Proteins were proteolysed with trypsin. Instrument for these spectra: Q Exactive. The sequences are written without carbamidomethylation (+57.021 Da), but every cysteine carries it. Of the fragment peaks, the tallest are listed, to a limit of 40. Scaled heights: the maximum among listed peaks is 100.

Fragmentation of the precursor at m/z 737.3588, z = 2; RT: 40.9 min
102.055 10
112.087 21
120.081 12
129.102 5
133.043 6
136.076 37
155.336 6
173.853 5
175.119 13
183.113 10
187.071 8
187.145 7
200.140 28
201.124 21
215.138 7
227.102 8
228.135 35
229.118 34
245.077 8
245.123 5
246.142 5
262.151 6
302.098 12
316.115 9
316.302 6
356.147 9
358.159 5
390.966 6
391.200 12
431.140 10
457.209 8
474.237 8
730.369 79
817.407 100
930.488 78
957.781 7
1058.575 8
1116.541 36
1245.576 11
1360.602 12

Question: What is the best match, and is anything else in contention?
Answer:
- IDEGELSPEEISR: secure, 99%

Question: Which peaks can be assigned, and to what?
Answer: immonium E = 102.06, immonium R-NH3 = 112.09, y(1) = 175.12, EG internal = 187.07, a(2) = 201.12, PE internal = 227.10, b(2) = 229.12, DE internal = 245.08, y(2)-NH3 = 245.12, y(2) = 262.15, DEG internal = 302.10, EGE internal = 316.12, PEE internal = 356.15, b(3) = 358.16, DEGE internal = 431.14, y(6) = 730.37, y(7) = 817.41, y(8) = 930.49, y(10) = 1116.54, y(11) = 1245.58, y(12) = 1360.60

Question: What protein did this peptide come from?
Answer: Elongation factor G (TPE_1984, S6A120, Treponema pedis), residues 225 to 237.